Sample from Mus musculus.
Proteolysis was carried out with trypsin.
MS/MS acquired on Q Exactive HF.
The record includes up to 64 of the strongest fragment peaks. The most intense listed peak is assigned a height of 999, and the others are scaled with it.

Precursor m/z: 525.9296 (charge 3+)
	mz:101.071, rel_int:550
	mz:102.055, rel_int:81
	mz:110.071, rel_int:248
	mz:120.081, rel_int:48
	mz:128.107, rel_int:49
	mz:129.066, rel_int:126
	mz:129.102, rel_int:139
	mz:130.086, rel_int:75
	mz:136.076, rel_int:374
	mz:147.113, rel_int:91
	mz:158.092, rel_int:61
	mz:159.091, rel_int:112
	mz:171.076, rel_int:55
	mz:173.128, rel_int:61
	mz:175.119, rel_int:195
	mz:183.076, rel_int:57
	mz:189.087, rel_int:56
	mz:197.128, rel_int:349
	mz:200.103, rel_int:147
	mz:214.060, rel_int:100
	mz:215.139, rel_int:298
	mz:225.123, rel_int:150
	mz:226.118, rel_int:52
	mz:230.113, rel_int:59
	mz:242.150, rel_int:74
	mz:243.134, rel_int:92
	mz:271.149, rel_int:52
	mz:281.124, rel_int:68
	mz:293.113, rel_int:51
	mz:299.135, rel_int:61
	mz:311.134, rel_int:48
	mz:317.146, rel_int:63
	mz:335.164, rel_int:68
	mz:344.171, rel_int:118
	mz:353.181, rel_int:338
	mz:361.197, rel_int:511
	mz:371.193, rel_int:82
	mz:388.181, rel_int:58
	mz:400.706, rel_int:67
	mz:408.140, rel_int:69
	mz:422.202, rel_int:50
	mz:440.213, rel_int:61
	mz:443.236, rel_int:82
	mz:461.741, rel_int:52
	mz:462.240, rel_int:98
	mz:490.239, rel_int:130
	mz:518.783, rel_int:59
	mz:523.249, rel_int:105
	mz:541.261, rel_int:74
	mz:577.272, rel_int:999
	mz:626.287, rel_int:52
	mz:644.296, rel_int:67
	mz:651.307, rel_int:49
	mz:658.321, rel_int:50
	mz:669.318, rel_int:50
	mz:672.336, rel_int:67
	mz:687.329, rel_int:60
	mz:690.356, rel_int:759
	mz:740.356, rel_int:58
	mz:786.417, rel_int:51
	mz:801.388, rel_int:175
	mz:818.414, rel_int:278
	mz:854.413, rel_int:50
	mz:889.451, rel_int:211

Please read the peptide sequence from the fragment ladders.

The precursor has m/z 525.9296 and charge 3+, which gives a neutral mass of 1574.767 Da.

For the y series, read from the C-terminus and start from water plus a proton (19.018):
y1 175.119: +156.101 = R
y2 361.197: +186.078 = W
y3 490.239: +129.042 = E
y4 577.272: +87.033 = S
y5 690.356: +113.084 = L/I
y6 818.414: +128.058 = Q
y7 889.451: +71.037 = A
What remains between the final y ion and the whole peptide (MH+)? 686.32 = unidentified residues

b series read N-terminus first; origin at a proton (1.007):
b2 243.134: +242.127 = a gap consistent with E + L/I, or K + N
b3 371.193: +128.059 = Q
b? 687.329: +316.136 = a gap consistent with C(+57.02) + R

Sequence with mass gaps: [242.127]Q[316.136]AQLSEWR. Any L could be I.

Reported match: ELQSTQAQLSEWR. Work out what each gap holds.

Gap 242.127 -> EL (242.127)
Gap 316.136 -> STQ (316.138)
Whole peptide: calculated 1574.769 Da, measured 1574.767.

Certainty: 99%
Peak annotations: 175.12 -> y1; 361.20 -> y2; 490.24 -> y3; 577.27 -> y4; 690.36 -> y5; 818.41 -> y6; 889.45 -> y7; 243.13 -> b2; 371.19 -> b3; 687.33 -> b6; 158.09 -> y1-NH3; 344.17 -> y2-NH3; 801.39 -> y6-NH3; 400.71 -> y6-H2O++; 658.32 -> y11-H2O++; 225.12 -> b2-H2O; 353.18 -> b3-H2O; 440.21 -> b4-H2O; 541.26 -> b5-H2O; 669.32 -> b6-H2O; 740.36 -> b7-H2O; 102.06 -> a1; 215.14 -> a2; 171.08 -> internal-ST-H2O; 189.09 -> internal-ST; 200.10 -> internal-QA; 230.11 -> internal-TQ; 242.15 -> internal-LQ; 299.14 -> internal-QST-H2O; 317.15 -> internal-QST; 388.18 -> internal-STQA; 101.07 -> imm Q; 159.09 -> imm W